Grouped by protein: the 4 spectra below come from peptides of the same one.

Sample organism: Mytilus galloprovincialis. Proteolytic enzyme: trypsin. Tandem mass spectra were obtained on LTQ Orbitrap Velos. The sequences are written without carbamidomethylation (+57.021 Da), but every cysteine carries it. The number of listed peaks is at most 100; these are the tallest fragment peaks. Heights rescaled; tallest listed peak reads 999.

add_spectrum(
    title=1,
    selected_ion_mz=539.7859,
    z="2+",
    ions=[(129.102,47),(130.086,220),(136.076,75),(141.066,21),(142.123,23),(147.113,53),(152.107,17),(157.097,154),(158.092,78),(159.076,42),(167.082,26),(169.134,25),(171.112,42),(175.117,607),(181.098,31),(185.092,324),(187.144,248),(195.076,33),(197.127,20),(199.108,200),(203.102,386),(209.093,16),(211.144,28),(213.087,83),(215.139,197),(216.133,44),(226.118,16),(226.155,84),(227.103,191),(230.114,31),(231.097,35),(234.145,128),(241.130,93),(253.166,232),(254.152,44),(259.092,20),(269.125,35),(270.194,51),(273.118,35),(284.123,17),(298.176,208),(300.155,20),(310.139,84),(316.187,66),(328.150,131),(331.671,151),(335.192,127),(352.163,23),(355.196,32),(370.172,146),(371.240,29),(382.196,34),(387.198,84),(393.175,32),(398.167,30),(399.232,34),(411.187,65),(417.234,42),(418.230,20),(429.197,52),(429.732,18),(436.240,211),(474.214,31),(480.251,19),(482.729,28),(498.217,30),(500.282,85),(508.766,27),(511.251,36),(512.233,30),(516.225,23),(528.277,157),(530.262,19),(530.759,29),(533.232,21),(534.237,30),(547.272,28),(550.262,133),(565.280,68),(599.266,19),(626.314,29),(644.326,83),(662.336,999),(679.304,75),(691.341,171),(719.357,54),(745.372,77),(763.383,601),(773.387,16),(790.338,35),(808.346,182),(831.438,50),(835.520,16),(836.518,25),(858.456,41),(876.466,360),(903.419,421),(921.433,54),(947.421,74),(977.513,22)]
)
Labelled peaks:
y1 +K	147.113
y2 +S	234.145
y3 +T	335.192
y4 +T	436.240
y5 +E	565.280
y6 +P	662.336
y6++	331.671
y7 +T	763.383
y7++	382.196
y8 +I	876.466
y9 +T	977.513
b2 +TT	203.102
b3 +I	316.187
b4 +T	417.234
y1-H2O	129.102
y1-NH3	130.086
y2-H2O	216.133
y4-H2O	418.230
y5-H2O	547.272
y6-H2O	644.326
y7-H2O	745.372
y8-H2O	858.456
y8-H2O++	429.732
y9-H2O++	480.251
b2-H2O	185.092
b3-H2O	298.176
internal TP-CO	171.112
internal TP-H2O	181.098
internal TI-CO	187.144
internal TI-H2O	197.127
internal TP	199.108
internal PE-H2O	209.093
internal ET-H2O	213.087
internal TI	215.139
internal PE	227.103
internal ET	231.097
internal TPE-H2O	310.139
internal TPE	328.150
internal TPET	429.197
Top hit: TTITPETTSK (0.99)

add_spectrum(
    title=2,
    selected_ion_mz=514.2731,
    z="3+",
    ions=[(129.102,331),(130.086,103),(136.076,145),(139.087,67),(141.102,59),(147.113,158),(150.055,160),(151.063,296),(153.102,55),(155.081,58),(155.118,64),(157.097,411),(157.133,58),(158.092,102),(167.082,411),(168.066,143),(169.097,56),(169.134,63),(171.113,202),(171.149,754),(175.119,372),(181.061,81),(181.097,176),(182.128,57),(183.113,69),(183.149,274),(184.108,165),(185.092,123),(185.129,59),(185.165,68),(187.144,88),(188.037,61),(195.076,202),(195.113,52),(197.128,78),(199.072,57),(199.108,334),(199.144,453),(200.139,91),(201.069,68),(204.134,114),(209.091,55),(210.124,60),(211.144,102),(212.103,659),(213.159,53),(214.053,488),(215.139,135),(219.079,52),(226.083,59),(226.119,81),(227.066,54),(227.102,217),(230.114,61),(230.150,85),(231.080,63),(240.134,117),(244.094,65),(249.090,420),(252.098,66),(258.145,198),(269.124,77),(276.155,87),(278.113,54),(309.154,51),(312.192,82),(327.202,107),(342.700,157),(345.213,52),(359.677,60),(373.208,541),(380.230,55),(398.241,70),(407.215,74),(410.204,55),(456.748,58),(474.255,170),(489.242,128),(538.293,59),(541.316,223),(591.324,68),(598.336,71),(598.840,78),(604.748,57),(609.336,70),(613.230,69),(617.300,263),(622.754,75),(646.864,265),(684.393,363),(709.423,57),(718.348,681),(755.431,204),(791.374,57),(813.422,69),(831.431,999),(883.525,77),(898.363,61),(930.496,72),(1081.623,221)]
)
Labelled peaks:
y1 +K	147.113
y2 +E	276.155
y3 +P	373.208
y4 +T	474.255
y6 +PI	684.393
y6++	342.700
y7 +A	755.431
y8 +K	883.525
y10 +PT	1081.623
y10++	541.316
y11++ +N	598.336
y12++ +P	646.864
b2 +TM[Oxidation]	249.090
y1-H2O	129.102
y1-NH3	130.086
y2-H2O	258.145
b2-CH4SO	185.092
b2-H2O	231.080
internal PNP	309.154
internal PIT	312.192
internal PTK	327.202
internal PTKA	398.241
internal PNPT	410.204
internal PNPTKA	609.336
y11++ iso1	598.840
Top hit: TM[Oxidation]PNPTKAPITPEK (0.99)

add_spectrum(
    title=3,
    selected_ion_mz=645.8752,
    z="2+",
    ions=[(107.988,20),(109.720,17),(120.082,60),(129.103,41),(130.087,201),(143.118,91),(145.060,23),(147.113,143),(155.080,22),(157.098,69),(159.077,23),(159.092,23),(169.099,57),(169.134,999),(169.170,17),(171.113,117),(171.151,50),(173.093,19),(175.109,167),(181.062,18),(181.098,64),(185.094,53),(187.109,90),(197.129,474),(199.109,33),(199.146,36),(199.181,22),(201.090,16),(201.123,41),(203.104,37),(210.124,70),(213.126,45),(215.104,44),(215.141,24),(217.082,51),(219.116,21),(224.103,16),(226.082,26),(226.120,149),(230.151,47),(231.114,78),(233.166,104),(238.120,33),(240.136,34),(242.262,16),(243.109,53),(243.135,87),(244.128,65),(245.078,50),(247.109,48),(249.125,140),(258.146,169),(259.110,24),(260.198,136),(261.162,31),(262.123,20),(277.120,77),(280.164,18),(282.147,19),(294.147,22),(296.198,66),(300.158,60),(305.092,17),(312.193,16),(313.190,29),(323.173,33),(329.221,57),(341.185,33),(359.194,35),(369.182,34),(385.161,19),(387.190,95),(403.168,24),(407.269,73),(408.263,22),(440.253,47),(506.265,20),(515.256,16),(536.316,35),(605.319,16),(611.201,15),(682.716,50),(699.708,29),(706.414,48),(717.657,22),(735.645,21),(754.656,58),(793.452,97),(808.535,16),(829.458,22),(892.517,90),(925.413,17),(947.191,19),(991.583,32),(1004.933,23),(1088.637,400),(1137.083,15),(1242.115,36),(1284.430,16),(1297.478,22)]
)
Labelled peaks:
y1 +K	147.113
y2 +L	260.198
y3 +F	407.269
y4 +E	536.316
y6 +GI	706.414
y7 +S	793.452
y8 +V	892.517
y9 +V	991.583
y10 +P	1088.637
b2 +TT	203.104
b3 +P	300.158
y1-H2O	129.103
y1-NH3	130.087
b2-H2O	185.094
b3-H2O	282.147
a2	175.109
internal VSG-H2O	226.120
internal SGI-H2O	240.136
internal VSG	244.128
internal SGI	258.146
internal PVV	296.198
internal SGIE	387.190
internal PVVSG	440.253
immonium F	120.082
Top hit: TTPVVSGIEFLK (0.99)

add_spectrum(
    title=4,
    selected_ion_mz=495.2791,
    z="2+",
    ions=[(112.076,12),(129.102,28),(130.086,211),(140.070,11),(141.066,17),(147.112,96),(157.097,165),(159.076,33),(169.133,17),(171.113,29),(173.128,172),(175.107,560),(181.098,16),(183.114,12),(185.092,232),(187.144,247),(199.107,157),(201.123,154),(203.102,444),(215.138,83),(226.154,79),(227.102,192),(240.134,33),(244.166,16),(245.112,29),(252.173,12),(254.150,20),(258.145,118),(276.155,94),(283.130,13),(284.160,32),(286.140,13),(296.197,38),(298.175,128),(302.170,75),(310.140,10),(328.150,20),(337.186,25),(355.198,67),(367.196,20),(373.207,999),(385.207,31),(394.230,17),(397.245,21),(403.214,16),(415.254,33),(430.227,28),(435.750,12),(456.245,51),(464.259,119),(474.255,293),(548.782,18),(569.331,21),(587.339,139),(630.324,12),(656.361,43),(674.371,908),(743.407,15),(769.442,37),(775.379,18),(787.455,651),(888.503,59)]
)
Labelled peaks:
y1 +K	147.112
y2 +E	276.155
y3 +P	373.207
y4 +T	474.255
y5 +I	587.339
y6 +S	674.371
y7 +I	787.455
y7++	394.230
y8 +T	888.503
b2 +TT	203.102
b4 +IS	403.214
y1-H2O	129.102
y1-NH3	130.086
y2-H2O	258.145
y3-H2O	355.198
y4-H2O	456.245
y5-H2O	569.331
y6-H2O	656.361
y7-H2O	769.442
y8-H2O++	435.750
b2-H2O	185.092
b3-H2O	298.175
b4-H2O	385.207
a2	175.107
internal TP-CO	171.113
internal IS-CO	173.128
internal TP-H2O	181.098
internal IS-H2O	183.114
internal TI-CO	187.144
internal TP	199.107
internal IS	201.123
internal TI	215.138
internal PE	227.102
internal TIS-H2O	284.160
internal TIS	302.170
internal TPE-H2O	310.140
internal TPE	328.150
internal TISI	415.254
Top hit: TTISITPEK (0.99)

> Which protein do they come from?
EF-hand domain-containing protein (MGAL_10B052765, A0A8B6EQ50).

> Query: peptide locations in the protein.
TTITPETTSK (24-33), TMPNPTKAPITPEK (59-72), TTISITPEK (143-151), TTPVVSGIEFLK (175-186).

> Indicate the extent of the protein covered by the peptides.
Sequence coverage is 13% (45 of 359 residues).